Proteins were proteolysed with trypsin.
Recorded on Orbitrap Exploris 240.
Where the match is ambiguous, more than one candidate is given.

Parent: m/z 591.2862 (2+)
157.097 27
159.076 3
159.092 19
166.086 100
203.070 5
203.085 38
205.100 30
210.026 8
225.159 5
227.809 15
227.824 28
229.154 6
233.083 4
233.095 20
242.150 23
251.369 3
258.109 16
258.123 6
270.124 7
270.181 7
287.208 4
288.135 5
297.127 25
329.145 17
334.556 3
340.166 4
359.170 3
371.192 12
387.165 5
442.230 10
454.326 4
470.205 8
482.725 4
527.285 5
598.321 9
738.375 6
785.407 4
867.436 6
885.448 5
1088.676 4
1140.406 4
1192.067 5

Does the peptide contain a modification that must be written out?
None to report.

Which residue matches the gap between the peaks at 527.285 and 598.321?
Observed difference: 71.036. Matching residue: alanine (A). Residue mass: 71.037.

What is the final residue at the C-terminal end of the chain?
The residue is phenylalanine (F).

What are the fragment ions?
166.086 y1, 157.097 b2, 297.127 y2, 159.092 imm. W, 329.145 QEA internal, 371.192 LQE internal, 442.230 LQEA internal, 598.321 b6, 270.181 b3, 867.436 b8-H2O, 885.448 b8, 527.285 b5, 387.165 EAW internal, 359.170 AWT internal

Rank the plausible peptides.
GVLQEAWTMF
Confidence: 0.99

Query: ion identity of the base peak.
The ion observed at m/z 166.086 is y1. It represents the last residue (F), charge 1+.